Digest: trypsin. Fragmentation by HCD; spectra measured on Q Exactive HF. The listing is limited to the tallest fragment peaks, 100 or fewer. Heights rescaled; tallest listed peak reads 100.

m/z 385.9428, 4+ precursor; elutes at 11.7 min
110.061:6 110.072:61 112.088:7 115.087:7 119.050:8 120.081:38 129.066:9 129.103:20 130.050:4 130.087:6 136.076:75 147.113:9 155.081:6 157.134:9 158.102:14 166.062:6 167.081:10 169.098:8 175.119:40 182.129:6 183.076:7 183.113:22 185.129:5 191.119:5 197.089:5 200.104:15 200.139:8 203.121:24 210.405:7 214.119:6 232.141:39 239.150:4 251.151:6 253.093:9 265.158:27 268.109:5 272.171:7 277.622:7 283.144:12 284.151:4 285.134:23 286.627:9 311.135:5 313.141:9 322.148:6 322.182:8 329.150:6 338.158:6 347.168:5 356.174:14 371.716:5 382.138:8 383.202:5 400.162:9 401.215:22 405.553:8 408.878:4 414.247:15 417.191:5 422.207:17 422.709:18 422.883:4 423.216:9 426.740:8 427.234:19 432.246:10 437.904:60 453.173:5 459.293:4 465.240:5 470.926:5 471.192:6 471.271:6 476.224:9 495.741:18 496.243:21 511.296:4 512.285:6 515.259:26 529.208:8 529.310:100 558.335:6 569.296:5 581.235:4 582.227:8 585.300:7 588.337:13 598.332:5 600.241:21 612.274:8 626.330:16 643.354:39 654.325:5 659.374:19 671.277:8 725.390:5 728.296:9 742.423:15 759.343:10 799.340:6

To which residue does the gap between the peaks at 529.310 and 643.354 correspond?
The residue matching the gap of 114.044 is asparagine (N), residue mass 114.043.

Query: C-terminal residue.
K, that is, lysine.

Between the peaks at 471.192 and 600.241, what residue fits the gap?
The difference is 129.049, which corresponds to glutamate (E), residue mass 129.043.

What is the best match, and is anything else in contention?
AFHN[Deamidated]EAQVNPERK (95%)

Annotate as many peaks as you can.
147.11 → y1 +K
529.31 → y4 +PER
265.16 → y4^2
643.35 → y5 +N
322.18 → y5^2
742.42 → y6 +V
371.72 → y6^2
471.27 → y8^2 +AQ
356.17 → b3 +AFH
471.19 → b4 +N[Deamidated]
600.24 → b5 +E
671.28 → b6 +A
799.34 → b7 +Q
129.10 → y1-H2O
130.09 → y1-NH3
414.25 → y3-H2O
511.30 → y4-H2O
512.29 → y4-NH3
626.33 → y5-NH3
725.39 → y6-NH3
426.74 → y7-H2O^2
427.23 → y7-NH3^2
338.16 → b3-H2O
582.23 → b5-H2O
191.12 → a2
382.14 → internal-HN[Deamidated]E
383.20 → internal-PER
400.16 → internal-FHN[Deamidated]
453.17 → internal-HN[Deamidated]EA
529.21 → internal-FHN[Deamidated]E
110.07 → immonium H
112.09 → immonium R-NH3
120.08 → immonium F